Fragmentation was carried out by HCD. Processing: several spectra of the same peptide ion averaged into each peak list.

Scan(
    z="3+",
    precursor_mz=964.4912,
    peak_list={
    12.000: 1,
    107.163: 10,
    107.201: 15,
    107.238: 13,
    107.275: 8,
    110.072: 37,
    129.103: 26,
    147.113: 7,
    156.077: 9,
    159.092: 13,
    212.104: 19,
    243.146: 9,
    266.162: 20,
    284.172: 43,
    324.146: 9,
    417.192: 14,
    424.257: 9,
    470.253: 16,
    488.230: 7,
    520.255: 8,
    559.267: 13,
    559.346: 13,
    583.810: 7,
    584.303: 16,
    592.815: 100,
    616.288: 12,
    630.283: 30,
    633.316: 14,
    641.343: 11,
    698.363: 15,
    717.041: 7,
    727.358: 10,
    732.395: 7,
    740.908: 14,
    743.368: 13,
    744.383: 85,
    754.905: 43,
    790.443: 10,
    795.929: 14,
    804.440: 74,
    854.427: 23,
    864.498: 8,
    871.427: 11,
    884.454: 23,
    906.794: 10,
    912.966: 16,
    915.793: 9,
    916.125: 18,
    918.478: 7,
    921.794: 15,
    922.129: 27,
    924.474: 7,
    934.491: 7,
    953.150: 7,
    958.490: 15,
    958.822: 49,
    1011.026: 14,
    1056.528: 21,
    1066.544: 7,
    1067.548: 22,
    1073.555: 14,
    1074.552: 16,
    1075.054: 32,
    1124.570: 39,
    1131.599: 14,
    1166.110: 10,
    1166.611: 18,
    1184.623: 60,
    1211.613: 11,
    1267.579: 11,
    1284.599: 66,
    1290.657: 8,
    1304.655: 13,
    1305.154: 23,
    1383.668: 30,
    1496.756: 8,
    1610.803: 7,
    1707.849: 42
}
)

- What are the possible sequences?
  RMEAAGKPTNKPNLVC[+57.0215]GPVQIC[+57.0215]WHK (high)

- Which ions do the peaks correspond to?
    147.113 y1 +K
  284.172 y2 +H
  470.253 y3 +W
  630.283 y4 +C[+57.0215]
  743.368 y5 +I
  871.427 y6 +Q
  1067.548 y8 +PV
  1124.570 y9 +G
  1284.599 y10 +C[+57.0215]
  1383.668 y11 +V
  1496.756 y12 +L
  1610.803 y13 +N
  1707.849 y14 +P
  854.427 y14^2+
  918.478 y15^2+ +K
  1074.552 y18^2+ +PTN
  417.192 b3 +RME
  488.230 b4 +A
  559.267 b5 +A
  616.288 b6 +G
  744.383 b7 +K
  1056.528 b10 +PTN
  1184.623 b11 +K
  592.815 b11^2+
  641.343 b12^2+ +P
  698.363 b13^2+ +N
  754.905 b14^2+ +L
  804.440 b15^2+ +V
  884.454 b16^2+ +C[+57.0215]
  912.966 b17^2+ +G
  1011.026 b19^2+ +PV
  1075.054 b20^2+ +Q
  1131.599 b21^2+ +I
  1211.613 b22^2+ +C[+57.0215]
  1304.655 b23^2+ +W
  129.103 y1-H2O
  266.162 y2-H2O
  1267.579 y10-NH3
  727.358 b7-NH3
  924.474 b9-H2O
  520.255 b10-NH3^2+
  1166.611 b11-H2O
  583.810 b11-H2O^2+
  584.303 b11-NH3^2+
  795.929 b15-NH3^2+
  1066.544 b20-NH3^2+
  958.490 prec-H2O^3+
  958.822 prec-NH3^3+
  212.104 internal-PN
  243.146 internal-NK
  324.146 internal-WH
  424.257 internal-PNLV
  110.072 H immonium
  159.092 W immonium
  1305.154 b23^2+ isotope